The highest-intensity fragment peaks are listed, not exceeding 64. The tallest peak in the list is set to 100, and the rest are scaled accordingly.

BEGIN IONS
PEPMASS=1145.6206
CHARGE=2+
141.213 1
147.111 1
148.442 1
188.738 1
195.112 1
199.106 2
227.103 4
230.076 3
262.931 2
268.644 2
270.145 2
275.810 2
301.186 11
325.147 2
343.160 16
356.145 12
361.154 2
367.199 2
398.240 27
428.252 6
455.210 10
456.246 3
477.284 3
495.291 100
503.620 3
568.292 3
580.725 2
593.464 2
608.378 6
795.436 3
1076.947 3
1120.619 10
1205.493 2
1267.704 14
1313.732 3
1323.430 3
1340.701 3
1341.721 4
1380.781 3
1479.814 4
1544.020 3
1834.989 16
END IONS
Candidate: LDGGLPEEVLFGNLDLLPPPGK
Est. probability: 90%
Monoisotopic mass: 2289.2256 Da; Precursor error: +0.4 ppm; Share of listed intensity explained: 83%; Cleavages seen: 10 of 21; Protein match: Cell cycle and apoptosis regulator protein 2 (CCAR2, Q8N163); Organism: Homo sapiens; Termini: one end was not made by the enzyme; Order taken from the database: L1-G4, P6-V9, G12-L16, P20-G21
Peak annotations:
y1	147.111
internal PP	195.112
internal PE-CO	199.106
internal PE	227.103
internal DGG	230.076
y3	301.186
b4-H2O	325.147
b4	343.160
internal PEE	356.145
y4	398.240
a5	428.252
internal PEEV	455.210
b5	456.246
y5	495.291
internal PEEVL	568.292
y6	608.378
y11	1120.619
y12	1267.704
y13	1380.781
y17	1834.989

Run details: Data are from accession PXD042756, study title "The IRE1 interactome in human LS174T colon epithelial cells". Material from Homo sapiens was analysed. For digestion, trypsin was used. The measurements were made on Q Exactive. Fragments with a clear isotope pattern were recalculated as singly charged ions.